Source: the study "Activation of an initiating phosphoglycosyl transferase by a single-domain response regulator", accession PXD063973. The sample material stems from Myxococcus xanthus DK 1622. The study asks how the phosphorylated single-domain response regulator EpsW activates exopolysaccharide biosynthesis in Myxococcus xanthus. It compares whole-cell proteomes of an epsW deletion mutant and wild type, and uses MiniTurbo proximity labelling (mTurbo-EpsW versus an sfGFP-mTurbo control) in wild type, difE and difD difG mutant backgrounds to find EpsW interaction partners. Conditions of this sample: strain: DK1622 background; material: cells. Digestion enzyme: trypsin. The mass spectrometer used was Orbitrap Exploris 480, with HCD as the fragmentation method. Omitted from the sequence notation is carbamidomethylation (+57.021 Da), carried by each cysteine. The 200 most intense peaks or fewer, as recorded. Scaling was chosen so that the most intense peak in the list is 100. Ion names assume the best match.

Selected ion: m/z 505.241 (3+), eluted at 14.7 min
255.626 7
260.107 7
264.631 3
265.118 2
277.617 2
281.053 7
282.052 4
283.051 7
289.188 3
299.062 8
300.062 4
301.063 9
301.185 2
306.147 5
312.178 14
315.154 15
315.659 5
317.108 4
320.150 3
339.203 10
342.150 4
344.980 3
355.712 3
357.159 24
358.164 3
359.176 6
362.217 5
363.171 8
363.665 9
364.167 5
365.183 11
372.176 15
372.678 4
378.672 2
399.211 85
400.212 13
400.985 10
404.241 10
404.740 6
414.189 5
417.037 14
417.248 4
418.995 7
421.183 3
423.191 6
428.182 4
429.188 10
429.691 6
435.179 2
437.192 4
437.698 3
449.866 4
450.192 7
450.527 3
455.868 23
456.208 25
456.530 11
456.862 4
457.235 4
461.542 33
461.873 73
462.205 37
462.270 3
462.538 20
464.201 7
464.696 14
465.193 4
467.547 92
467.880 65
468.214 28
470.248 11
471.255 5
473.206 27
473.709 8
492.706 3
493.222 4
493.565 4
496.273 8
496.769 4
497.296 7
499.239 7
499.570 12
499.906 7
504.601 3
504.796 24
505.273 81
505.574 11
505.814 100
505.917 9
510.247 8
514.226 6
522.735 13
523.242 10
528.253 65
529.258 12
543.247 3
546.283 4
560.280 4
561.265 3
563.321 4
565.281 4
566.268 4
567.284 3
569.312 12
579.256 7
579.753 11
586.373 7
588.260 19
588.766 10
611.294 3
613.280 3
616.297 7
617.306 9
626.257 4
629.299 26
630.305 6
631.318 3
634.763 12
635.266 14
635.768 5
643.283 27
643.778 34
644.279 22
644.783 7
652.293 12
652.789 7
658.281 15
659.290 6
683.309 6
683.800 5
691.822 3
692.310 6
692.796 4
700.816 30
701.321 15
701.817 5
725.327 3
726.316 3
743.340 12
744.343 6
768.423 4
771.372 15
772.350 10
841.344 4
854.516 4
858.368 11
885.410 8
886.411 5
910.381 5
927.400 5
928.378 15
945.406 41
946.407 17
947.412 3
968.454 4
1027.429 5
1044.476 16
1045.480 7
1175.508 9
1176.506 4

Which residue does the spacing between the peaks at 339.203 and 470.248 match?
Difference 131.045, in line with methionine (M) (residue mass 131.040).

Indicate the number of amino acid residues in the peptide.
It contains 13 residues.

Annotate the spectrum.
y2 312.18
y3 399.21
y4 528.25
y4++ 264.63
y5 629.30
y5++ 315.15
y6 743.34
y6++ 372.18
y7 858.37
y8 945.41
y8++ 473.21
y9 1044.48
y9++ 522.74
y10 1175.51
y10++ 588.26
y11++ 652.29
y12++ 700.82
y12+++ 467.55
b3 339.20
b4 470.25
b5 569.31
b7 771.37
b8 885.41
y4-H2O 510.25
y4-H2O++ 255.63
y5-H2O 611.29
y5-H2O++ 306.15
y6-H2O 725.33
y6-NH3 726.32
y6-H2O++ 363.17
y6-NH3++ 363.67
y7-NH3 841.34
y7-NH3++ 421.18
y8-H2O 927.40
y8-NH3 928.38
y8-H2O++ 464.20
y8-NH3++ 464.70
y9-NH3++ 514.23
y10-H2O++ 579.26
y10-NH3++ 579.75
y11-H2O++ 643.28
y11-NH3++ 643.78
y12-NH3++ 692.31
b9-H2O 968.45
p-H2O+++ 499.24
p-NH3+++ 499.57
QM internal 260.11
SDN internal 317.11
PQM internal 357.16
QMV internal 359.18
y5++ iso1 315.66
PQM internal iso1 358.16
y6-NH3++ iso1 364.17
y6++ iso1 372.68
y3 iso1 400.21
y8-NH3++ iso1 465.19
y12+++ iso1 467.88
y12+++ iso2 468.21
b4 iso1 471.26
y8++ iso1 473.71
p-NH3+++ iso1 499.91
y4 iso1 529.26
y10++ iso1 588.77
y5 iso1 630.31
y11-NH3++ iso1 644.28
y11-NH3++ iso2 644.78
y11++ iso1 652.79
y12++ iso1 701.32
y12++ iso2 701.82
y6 iso1 744.34
b8 iso1 886.41
y8 iso1 946.41
y8 iso2 947.41
y9 iso1 1045.48
y10 iso1 1176.51

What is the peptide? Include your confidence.
LPQMVSDNTESHR, 0.99